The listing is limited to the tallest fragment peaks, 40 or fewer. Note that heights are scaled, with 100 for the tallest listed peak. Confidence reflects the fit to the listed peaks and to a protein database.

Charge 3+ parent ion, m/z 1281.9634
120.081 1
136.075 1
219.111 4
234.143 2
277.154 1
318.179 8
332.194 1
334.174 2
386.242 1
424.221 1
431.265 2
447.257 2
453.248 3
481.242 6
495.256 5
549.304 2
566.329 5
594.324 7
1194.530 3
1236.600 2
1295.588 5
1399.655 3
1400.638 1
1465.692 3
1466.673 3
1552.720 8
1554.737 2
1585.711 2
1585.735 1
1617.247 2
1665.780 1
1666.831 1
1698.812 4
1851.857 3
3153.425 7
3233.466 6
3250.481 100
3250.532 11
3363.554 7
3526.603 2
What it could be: unknown
Neutral mass: 3842.868 Da

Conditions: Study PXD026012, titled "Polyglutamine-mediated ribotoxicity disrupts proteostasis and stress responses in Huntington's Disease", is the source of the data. The study covers Homo sapiens and Mus musculus. Sample details: method: HCD, Orbitrap MS/MS peak list (MaxQuant). Digestion enzyme: trypsin. Note that fragments of known charge are reported as if singly charged.